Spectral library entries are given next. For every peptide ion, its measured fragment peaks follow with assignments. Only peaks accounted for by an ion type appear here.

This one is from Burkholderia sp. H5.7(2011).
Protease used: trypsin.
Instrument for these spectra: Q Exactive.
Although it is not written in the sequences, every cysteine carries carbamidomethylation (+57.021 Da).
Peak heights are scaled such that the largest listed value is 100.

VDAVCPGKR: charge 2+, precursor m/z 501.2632
70.066  13.7 immonium P
72.082  98.5 immonium V
84.081  13.6 immonium K-NH3
112.087  2.7 immonium R-NH3
133.043  12.4 immonium C(cam)
143.118  19.8 int. AV-CO
159.076  12.7 int. DA-CO
171.113  6.8 int. AV
175.119  27.2 y1
187.072  9.0 int. DA
187.108  19.9 a2
215.103  61.8 b2
258.145  3.7 a3
260.106  3.2 int. VC
283.176  6.9 int. PGK
286.140  60.7 b3
300.651  3.0 y5-NH3^2
309.162  23.4 y5^2
357.216  13.0 a4
358.697  10.1 y6^2
360.236  3.6 y3
385.208  9.3 b4
394.215  25.1 y7^2
440.259  7.1 y4-NH3
446.171  3.9 int. DAVC
451.729  25.0 y8^2
457.289  77.4 y4
600.294  7.1 y5-NH3
617.320  100.0 y5
716.387  35.8 y6
787.426  44.3 y7
902.452  35.4 y8
Reliability: 99%